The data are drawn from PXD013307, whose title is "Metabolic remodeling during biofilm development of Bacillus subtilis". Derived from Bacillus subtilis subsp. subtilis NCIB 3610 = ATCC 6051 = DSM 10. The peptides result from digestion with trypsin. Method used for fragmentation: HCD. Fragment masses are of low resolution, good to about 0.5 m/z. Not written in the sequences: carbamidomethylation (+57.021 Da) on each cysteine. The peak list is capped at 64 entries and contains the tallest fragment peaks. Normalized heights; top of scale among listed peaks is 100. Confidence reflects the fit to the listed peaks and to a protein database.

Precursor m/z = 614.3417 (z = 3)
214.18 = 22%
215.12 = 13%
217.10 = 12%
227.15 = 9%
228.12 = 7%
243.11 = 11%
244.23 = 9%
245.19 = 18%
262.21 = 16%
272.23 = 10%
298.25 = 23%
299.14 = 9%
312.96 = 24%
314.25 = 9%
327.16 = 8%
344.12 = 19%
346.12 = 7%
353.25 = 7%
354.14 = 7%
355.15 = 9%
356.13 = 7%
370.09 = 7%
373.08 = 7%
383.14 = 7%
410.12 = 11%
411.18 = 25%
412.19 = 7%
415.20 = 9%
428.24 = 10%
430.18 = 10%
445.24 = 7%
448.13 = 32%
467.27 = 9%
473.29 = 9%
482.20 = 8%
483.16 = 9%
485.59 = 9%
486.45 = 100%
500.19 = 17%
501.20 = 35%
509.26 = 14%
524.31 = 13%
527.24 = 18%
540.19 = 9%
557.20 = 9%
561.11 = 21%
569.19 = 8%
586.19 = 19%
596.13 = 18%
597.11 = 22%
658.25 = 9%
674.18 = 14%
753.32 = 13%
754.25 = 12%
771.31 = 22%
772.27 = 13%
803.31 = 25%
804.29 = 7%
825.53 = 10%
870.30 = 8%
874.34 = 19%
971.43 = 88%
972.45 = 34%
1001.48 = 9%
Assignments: y_4 (448.13), y_5 +I (561.11), y_6 +L (674.18), y_7 +E (803.31), y_8 +A (874.34), y_9 +P (971.43), y_9²⁺ (486.45), y_12²⁺ +PFV (658.25), b_5 (527.24), b_7 +PF (771.31), b_8 +V (870.30), y_3-H2O (373.08), b_5-H2O (509.26), b_7-H2O (753.32), b_7+i (772.27), y_7+i (804.29), y_9+i (972.45)
Likeliest peptide: VNVLTPFVPAELIGEDK
Confidence in the match: 99%
Cleavages seen: 8 of 16 | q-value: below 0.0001 | Measured neutral mass: 1840.003 Da